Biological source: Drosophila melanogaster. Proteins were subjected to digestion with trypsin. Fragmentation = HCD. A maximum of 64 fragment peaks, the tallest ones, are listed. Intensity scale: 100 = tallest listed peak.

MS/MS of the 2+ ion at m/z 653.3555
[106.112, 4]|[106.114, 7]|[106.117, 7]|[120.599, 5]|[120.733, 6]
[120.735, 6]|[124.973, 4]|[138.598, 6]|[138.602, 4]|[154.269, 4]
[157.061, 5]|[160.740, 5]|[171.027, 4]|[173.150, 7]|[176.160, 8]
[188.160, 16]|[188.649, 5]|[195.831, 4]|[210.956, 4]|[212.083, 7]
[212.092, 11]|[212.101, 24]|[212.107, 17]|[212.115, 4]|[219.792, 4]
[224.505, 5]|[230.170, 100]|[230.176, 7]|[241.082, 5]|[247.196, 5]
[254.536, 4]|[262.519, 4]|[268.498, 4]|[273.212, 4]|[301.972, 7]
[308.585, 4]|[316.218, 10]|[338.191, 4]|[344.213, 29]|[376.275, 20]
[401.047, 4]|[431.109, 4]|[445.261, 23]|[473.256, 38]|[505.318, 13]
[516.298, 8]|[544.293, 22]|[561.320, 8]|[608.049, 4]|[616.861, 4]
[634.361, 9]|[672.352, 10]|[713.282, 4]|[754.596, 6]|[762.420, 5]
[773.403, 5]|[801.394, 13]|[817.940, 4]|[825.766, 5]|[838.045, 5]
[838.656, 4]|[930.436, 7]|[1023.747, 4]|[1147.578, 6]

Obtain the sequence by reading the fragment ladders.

The 2+ precursor at m/z 653.3555 corresponds to a neutral mass of 1304.696 Da.

y fragments, read from the C-terminus, starting with one water and one proton (19.018):
y1 376.275: +357.257 = K(+229.16)
y2 505.318: +129.043 = E
y3 634.361: +129.043 = E
y4 762.420: +128.059 = Q
Step from the last y ion to MH+: 543.28 = a gap that may be Q + W, after taking off the terminal +229.16 (this step gives no order)

b ions, from the N-terminus, starting at a proton (1.007):
b1 344.213: +343.206 = N with the terminal +229.16
b2 473.256: +129.043 = E
b3 544.293: +71.037 = A
b4 672.352: +128.059 = Q
b5 801.394: +129.042 = E
b6 930.436: +129.042 = E
Between the last b ion and the whole peptide (MH+ - H2O): 357.26 = K(+229.16)

The matching peptide is [TMT6plex]-NEAQEEK[TMT6plex]; 1304.698 Da is its calculated mass.

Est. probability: 99%
Labelled peaks:
| m/z | ion |
|---|---|
| 230.170 | cleaved tag |
| 316.218 | a1 |
| 344.213 | b1 |
| 376.275 | y1 |
| 445.261 | a2 |
| 473.256 | b2 |
| 505.318 | y2 |
| 516.298 | a3 |
| 544.293 | b3 |
| 634.361 | y3 |
| 672.352 | b4 |
| 762.420 | y4 |
| 773.403 | a5 |
| 801.394 | b5 |
| 930.436 | b6 |